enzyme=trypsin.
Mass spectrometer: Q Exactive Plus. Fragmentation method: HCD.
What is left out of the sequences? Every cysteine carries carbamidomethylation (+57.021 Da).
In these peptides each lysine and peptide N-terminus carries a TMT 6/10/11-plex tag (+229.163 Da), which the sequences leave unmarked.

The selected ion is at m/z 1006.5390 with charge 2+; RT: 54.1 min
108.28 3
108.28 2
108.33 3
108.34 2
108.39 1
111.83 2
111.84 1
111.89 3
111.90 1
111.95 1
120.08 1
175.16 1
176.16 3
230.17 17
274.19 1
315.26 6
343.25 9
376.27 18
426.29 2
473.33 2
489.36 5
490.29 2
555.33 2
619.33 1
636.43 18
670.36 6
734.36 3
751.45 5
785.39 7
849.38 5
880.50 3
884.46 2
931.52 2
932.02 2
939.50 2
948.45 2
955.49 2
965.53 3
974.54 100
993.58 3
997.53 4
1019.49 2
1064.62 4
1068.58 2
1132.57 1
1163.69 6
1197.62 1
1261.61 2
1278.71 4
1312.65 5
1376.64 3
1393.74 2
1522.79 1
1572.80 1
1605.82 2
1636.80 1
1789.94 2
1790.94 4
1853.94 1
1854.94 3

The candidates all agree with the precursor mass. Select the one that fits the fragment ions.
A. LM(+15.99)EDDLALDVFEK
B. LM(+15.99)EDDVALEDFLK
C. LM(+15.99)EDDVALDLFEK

LM(+15.99)EDDVALEDFLK, option B. The counts of b and y ions that match are 13 for A, 22 for B and 17 for C.

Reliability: secure, 99%
Fragment ions:
974.54,precursor-CH4SO++
636.43,y3
376.27,y1
230.17,intact tag
343.25,b1
785.39,b5-CH4SO
1163.69,y8
315.26,a1
670.36,b4-CH4SO
1312.65,b10-CH4SO
849.38,b5
751.45,y4
489.36,y2
1278.71,y9
1064.62,y7
997.53,precursor-H2O++
734.36,b4
1376.64,b10
880.50,y5
993.58,y6
948.45,b6
884.46,b6-CH4SO
955.49,b7-CH4SO
1019.49,b7
555.33,b3-CH4SO
426.29,b2-CH4SO
1068.58,b8-CH4SO
490.29,b2
1393.74,y10
1605.82,y12-CH4SO
1261.61,b9
120.08,imm F
619.33,b3
1636.80,b12
1197.62,b9-CH4SO
1572.80,b12-CH4SO
1132.57,b8
1522.79,y11